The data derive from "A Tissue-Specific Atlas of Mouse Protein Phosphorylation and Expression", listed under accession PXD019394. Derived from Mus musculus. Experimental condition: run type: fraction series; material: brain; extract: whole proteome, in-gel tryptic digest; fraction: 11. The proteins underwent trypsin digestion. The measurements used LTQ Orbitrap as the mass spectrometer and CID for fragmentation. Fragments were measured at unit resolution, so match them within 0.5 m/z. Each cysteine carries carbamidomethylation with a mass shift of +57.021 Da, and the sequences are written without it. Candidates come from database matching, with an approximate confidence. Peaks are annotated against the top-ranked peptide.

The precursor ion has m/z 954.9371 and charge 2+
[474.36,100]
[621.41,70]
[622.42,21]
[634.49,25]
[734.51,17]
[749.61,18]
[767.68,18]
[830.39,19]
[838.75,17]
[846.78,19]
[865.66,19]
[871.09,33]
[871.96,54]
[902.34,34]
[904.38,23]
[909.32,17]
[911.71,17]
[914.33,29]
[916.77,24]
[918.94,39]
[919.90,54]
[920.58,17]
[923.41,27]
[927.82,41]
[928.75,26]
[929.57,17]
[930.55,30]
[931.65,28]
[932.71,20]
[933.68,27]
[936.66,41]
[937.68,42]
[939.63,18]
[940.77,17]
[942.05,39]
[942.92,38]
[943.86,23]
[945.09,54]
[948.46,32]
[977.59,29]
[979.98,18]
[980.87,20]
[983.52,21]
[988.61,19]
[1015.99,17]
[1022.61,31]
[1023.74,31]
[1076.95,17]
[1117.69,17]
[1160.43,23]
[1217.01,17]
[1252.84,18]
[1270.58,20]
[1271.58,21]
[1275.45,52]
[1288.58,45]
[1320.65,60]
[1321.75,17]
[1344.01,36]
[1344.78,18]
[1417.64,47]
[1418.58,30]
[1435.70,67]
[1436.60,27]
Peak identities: 474.36 [y4] | 621.41 [y5] | 734.51 [y6] | 977.59 [y8] | 1320.65 [y11] | 1288.58 [b11] | 1435.70 [b12] | 1270.58 [b11-H2O] | 1271.58 [b11-NH3] | 622.42 [y5 iso1] | 1321.75 [y11 iso1] | 1436.60 [b12 iso1]
Candidate sequences:
1. DQMTIDDLNEIFPETK [0.80]
2. something else [0.20]
Precursor neutral mass: 1907.860 Da